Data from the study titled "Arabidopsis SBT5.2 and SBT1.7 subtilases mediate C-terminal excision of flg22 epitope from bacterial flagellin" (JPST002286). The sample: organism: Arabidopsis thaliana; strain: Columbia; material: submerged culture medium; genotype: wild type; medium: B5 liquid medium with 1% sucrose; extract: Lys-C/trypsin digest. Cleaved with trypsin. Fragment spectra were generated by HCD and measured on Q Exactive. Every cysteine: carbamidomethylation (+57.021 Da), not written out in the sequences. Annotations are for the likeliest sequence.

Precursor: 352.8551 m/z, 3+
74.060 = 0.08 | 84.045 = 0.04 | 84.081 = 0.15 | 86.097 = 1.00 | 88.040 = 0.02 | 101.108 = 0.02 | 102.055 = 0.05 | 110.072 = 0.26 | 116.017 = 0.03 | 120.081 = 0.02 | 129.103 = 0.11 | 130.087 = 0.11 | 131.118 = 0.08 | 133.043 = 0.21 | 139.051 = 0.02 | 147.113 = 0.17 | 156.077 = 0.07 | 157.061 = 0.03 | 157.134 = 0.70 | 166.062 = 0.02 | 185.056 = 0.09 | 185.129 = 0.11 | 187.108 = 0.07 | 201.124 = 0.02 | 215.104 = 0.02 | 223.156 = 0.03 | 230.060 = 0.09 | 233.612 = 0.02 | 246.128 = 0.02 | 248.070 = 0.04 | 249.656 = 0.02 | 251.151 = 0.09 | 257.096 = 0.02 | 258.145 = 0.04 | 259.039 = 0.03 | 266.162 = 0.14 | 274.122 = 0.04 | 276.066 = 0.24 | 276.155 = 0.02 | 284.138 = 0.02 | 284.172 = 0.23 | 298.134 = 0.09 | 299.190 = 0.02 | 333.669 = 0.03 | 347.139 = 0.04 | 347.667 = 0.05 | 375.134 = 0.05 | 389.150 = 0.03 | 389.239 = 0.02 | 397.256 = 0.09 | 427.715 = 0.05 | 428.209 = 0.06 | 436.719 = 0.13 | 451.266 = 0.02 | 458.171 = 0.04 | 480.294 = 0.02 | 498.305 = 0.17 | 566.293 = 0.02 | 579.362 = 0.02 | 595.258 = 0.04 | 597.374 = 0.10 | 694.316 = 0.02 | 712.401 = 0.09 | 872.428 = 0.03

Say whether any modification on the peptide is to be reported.
No, nothing to report.

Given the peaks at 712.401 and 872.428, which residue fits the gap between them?
Gap 160.027: cysteine (C) with carbamidomethylation, residue mass 160.031.

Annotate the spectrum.
147.113,y1+ +K
74.060,y1++
284.172,y2+ +H
397.256,y3+ +L
498.305,y4+ +T
249.656,y4++
597.374,y5+ +V
299.190,y5++
712.401,y6+ +D
872.428,y7+ +C
436.719,y7++
185.129,b2+ +AL
129.103,y1-H2O+
130.087,y1-NH3+
266.162,y2-H2O+
480.294,y4-H2O+
579.362,y5-H2O+
427.715,y7-H2O++
428.209,y7-NH3++
157.134,a2+
187.108,internal DV-CO
201.124,internal VT
215.104,internal DV
223.156,internal LH-CO
246.128,internal LC-CO
248.070,internal CD-CO
251.151,internal LH
274.122,internal LC
276.066,internal CD
375.134,internal CDV
389.150,internal LCD
451.266,internal VTLH
84.081,imm. K-NH3
86.097,imm. L/I
88.040,imm. D
101.108,imm. K
110.072,imm. H
133.043,imm. C(cam)

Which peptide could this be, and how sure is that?
ALCDVTLHK
Estimated confidence: 99%

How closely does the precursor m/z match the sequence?
From the calculated m/z, 352.8551, an error of +0.1 ppm follows.

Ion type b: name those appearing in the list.
b2.